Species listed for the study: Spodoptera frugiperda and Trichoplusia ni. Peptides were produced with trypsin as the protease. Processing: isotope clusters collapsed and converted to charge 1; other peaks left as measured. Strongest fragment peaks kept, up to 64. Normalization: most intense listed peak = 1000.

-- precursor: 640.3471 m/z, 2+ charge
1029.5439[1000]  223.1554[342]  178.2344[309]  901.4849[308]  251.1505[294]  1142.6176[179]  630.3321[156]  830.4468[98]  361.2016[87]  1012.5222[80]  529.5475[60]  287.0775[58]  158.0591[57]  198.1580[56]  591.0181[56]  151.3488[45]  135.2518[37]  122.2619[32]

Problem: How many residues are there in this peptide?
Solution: Residues: 12.

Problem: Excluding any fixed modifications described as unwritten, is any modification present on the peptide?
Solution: No, nothing to report.

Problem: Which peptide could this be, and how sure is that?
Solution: HIQASLAAAQNR - 99%

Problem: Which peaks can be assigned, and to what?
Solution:
223.1554  a2
251.1505  b2
361.2016  b7^2
630.3321  y6
830.4468  y8
901.4849  y9
1012.5222  y10-NH3
1029.5439  y10
1142.6176  y11

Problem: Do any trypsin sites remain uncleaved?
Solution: None.

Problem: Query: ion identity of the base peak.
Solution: The peak at m/z 1029.5439 is assigned to y10, which represents the last 10 residues (QASLAAAQNR), charge 1+.

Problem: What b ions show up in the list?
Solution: b2 and b7.

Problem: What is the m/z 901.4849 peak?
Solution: It is y9 at m/z 901.4849: the last 9 residues (ASLAAAQNR), charge 1+.